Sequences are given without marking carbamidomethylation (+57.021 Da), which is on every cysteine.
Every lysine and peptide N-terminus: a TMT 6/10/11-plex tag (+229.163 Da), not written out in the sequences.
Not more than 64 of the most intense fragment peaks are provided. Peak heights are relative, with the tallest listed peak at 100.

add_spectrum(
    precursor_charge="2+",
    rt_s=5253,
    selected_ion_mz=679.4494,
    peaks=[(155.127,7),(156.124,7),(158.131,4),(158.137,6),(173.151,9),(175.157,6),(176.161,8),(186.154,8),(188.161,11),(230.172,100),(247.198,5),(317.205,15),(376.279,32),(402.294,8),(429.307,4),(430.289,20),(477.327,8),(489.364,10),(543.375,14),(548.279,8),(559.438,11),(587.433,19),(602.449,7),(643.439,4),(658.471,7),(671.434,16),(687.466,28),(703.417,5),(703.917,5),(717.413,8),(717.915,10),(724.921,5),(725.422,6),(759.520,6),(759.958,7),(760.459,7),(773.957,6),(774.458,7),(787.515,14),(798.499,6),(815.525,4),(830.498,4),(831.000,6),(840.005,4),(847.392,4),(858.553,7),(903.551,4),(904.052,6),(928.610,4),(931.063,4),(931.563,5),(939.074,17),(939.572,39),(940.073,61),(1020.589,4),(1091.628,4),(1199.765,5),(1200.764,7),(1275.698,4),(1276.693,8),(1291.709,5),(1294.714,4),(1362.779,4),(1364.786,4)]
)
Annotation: {"y1": 376.28, "y2": 477.33, "y4": 687.47, "y5": 815.53, "y6": 928.61, "b1": 317.21, "b2": 430.29, "b3": 543.38, "b4": 671.43, "y5-NH3": 798.50, "a2": 402.29, "a4": 643.44, "intact tag": 230.17}
Candidate sequences:
#1 SIIQPLTK (prob. 0.99)
Modifications: only the fixed ones | Molecular formula: C57[13C]8H114N12[15N]2O16 | Calculated mass: 1356.8746 Da | Error: +7.1 ppm | Explained intensity: 37% | Cleavages seen: 6 of 7 | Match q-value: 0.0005 | Organism: Desulfitobacterium hafniense | Observed mass: 1356.884 Da | Stretches of unproven order: P5-L6

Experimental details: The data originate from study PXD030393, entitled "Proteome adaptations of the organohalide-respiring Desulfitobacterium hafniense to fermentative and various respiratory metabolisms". The specimen is from Desulfitobacterium hafniense DCB-2. Sample conditions: strain: DCB-2; material: cells; extract: OFF-Gel peptide fraction; fraction: 12. Enzyme: trypsin. Spectra were acquired by HCD fragmentation; the instrument was Orbitrap Fusion Lumos.